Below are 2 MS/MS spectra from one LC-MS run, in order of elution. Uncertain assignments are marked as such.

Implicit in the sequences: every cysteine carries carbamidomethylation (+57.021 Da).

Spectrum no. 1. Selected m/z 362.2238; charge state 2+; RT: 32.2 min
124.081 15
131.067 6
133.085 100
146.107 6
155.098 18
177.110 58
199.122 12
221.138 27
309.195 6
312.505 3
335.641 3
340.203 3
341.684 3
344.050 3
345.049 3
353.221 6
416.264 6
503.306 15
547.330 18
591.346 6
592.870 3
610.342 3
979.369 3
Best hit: none found

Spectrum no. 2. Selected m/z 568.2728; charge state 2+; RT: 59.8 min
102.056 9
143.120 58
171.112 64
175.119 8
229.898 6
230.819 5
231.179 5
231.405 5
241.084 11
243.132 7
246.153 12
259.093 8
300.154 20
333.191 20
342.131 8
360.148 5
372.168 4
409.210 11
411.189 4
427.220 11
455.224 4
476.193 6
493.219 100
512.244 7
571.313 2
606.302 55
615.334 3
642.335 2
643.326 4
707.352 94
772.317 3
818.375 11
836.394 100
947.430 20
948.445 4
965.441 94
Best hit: none found

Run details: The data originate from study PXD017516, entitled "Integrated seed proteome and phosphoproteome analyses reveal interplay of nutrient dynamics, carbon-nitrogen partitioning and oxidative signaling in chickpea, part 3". Species of origin: Cicer arietinum. Experimental condition: material: seed; extract: TiO2 phosphopeptide enrichment. Enzyme: trypsin. Which instrument? TripleTOF 6600.